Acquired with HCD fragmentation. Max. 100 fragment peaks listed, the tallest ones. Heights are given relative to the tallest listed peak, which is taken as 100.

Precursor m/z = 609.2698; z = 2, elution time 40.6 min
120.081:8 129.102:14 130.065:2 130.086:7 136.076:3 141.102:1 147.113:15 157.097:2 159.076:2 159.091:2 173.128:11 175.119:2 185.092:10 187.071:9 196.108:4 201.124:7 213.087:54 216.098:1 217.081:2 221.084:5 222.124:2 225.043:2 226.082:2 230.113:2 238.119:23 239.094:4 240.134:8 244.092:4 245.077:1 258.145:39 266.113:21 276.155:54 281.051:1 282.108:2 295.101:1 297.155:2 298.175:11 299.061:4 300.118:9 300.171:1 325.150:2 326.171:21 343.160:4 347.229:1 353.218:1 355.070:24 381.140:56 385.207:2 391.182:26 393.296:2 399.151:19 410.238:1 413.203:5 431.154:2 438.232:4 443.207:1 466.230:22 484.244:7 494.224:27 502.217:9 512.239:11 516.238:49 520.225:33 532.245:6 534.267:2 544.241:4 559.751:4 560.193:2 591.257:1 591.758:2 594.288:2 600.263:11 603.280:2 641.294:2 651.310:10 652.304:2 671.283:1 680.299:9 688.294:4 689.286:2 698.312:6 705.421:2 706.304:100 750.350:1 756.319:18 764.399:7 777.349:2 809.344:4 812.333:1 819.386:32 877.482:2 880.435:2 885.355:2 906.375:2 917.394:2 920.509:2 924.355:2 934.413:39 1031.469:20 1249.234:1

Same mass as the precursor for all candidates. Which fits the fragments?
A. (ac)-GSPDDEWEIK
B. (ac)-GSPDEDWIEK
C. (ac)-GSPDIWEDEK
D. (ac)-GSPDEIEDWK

It is C, (ac)-GSPDIWEDEK. Tally of matched b and y ions: 8 for A, 9 for B, 14 for C and 9 for D.

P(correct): 99%
Peak identities: {"y5+": 706.304, "b4-H2O+": 381.140, "internal PD": 213.087, "y2+": 276.155, "y8++": 516.238, "y2-H2O+": 258.145, "y7+": 934.413, "y4+": 520.225, "y6+": 819.386, "b5-H2O+": 494.224, "y3+": 391.182, "b3-H2O+": 266.113, "internal PDI": 326.171, "y8+": 1031.469, "b4+": 399.151, "internal PDIWED": 756.319, "y1+": 147.113, "y1-H2O+": 129.102, "b5+": 512.239, "p-H2O++": 600.263, "internal SP": 185.092, "b6-H2O+": 680.299, "internal SPD": 300.118, "b2+": 187.071, "y4-H2O+": 502.217, "y1-NH3+": 130.086, "b6+": 698.312, "internal SPDI": 413.203, "y5-H2O+": 688.294, "y9++": 559.751, "b7-H2O+": 809.344, "internal DIWE": 544.241, "W immonium": 159.091, "internal WED": 431.154, "a2+": 159.076, "internal SP-CO": 157.097, "internal PDIWE": 641.294, "y7-NH3+": 917.394, "internal SPD-H2O": 282.108, "internal ED-CO": 217.081, "internal ED": 245.077, "internal IW": 300.171}